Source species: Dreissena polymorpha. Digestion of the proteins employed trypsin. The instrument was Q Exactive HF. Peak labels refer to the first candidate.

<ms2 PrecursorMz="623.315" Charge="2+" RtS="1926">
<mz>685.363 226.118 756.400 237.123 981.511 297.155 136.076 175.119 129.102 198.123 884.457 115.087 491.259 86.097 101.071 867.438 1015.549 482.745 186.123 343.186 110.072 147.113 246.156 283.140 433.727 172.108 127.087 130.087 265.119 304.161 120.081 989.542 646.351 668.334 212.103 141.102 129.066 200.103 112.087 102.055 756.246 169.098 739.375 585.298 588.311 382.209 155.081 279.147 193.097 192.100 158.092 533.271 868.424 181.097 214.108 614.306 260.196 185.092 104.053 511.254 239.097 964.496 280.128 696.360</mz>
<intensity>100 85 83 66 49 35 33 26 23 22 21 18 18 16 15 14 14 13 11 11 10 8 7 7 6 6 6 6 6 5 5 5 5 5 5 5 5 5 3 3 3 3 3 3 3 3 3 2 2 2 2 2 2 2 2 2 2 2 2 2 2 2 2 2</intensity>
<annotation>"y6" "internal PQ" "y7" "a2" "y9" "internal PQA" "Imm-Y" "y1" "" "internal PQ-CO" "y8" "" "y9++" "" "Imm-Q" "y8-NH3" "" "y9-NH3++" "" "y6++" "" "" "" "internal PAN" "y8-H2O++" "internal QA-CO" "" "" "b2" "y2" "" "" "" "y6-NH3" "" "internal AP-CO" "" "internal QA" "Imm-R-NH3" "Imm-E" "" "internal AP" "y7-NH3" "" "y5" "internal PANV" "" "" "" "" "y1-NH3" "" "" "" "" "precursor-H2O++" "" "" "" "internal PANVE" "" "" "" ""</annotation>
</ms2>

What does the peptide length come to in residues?
Residue count: 11.

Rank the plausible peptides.
TYPQAPANVER
How sure: 99%

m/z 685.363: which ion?
That peak, m/z 685.363, is y6: the last 6 residues (PANVER), charge 1+.

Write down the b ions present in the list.
b2.

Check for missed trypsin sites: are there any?
No missed cleavages.